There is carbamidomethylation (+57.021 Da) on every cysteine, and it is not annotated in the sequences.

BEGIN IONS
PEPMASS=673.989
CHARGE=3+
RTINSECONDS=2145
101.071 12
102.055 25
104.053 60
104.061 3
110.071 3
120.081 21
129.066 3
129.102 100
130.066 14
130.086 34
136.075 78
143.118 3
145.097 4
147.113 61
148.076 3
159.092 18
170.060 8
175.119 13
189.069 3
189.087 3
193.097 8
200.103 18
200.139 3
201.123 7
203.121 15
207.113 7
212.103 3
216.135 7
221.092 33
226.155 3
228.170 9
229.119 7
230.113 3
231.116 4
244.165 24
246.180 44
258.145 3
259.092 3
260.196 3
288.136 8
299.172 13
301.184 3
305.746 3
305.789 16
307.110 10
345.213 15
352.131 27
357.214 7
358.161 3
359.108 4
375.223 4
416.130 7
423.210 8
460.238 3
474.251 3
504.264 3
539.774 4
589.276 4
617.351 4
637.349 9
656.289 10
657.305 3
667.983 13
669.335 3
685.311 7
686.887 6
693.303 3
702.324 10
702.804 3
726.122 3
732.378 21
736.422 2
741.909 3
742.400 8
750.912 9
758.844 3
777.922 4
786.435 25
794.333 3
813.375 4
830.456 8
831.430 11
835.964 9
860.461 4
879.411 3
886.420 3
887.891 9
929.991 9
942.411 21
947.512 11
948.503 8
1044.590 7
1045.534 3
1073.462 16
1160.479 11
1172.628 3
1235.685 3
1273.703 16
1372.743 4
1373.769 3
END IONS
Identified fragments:
a1: 102.055
imm M: 104.053
y1-H2O: 129.102
y1-NH3: 130.086
y1: 147.113
y2-H2O: 228.170
y2: 246.180
y3-H2O: 357.214
internal DLE: 358.161
y3: 375.223
y8^2: 474.251
y4: 504.264
y5: 617.351
parent-H2O^3: 667.983
b12-H2O^2: 693.303
y6: 732.378
b13^2: 758.844
y7: 860.461
y15-H2O^2: 886.420
b15^2: 887.891
y8: 947.512
b9: 1073.462
b10: 1160.479
Potential peptides:
1) ETEGLRQ[-17.0265]EM[+15.9949]SKDLEEVK (65%)
Neutral mass: 2018.945 Da

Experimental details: The sample comes from Homo sapiens. The sample: material: HDL from plasma; clinical group: hemodialysis, non-diabetic. Digestion: trypsin. Analysis was carried out on Q Exactive.